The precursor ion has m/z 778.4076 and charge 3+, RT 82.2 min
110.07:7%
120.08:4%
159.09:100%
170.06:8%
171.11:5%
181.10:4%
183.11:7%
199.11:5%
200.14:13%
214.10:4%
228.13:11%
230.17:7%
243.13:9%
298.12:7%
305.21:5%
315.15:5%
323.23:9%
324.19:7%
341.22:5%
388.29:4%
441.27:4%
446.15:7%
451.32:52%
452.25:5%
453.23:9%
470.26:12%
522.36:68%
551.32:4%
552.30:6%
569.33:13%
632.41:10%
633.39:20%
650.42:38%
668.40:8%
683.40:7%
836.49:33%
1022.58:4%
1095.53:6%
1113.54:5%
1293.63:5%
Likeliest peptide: QVLEVVSQDDPTWWQAK[+304.2071]
How sure: near certain
Modified residues: a TMTpro tag on K17 | Formula: C100[13C]7H162N24[15N]2O32 | Intensity explained: 88% | Bonds covered: 11 of 16 | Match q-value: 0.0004 | Precursor neutral mass: 2332.201 Da
Ions assigned:
110.07:7% ?
120.08:4% ?
159.09:100% W immonium
170.06:8% ?
171.11:5% internal PT-28
181.10:4% internal PT-18
183.11:7% ?
199.11:5% internal PT
200.14:13% a2
214.10:4% ?
228.13:11% b2
230.17:7% ?
243.13:9% internal LE
298.12:7% ?
305.21:5% cleaved tag
315.15:5% internal WQ
323.23:9% ?
324.19:7% b3-17
341.22:5% b3
388.29:4% ?
441.27:4% internal VLEV
446.15:7% internal SQDD
451.32:52% y1
452.25:5% b4-18
453.23:9% b4-17
470.26:12% b4
522.36:68% y2
551.32:4% b5-18
552.30:6% b5-17
569.33:13% b5
632.41:10% y3-18
633.39:20% y3-17
650.42:38% y3
668.40:8% b6
683.40:7% ?
836.49:33% y4
1022.58:4% y5
1095.53:6% b10-18
1113.54:5% b10
1293.63:5% b12-18

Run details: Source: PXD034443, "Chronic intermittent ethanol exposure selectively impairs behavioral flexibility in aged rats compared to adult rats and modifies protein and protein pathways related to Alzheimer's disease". The analysed material came from Rattus norvegicus. Conditions of this sample: material: hippocampus; time: young adult (8 weeks old at start); tmt mix: ethanol gavage and water gavage rats; fraction: 18. Proteins were digested with trypsin. Spectra were acquired on Q Exactive HF.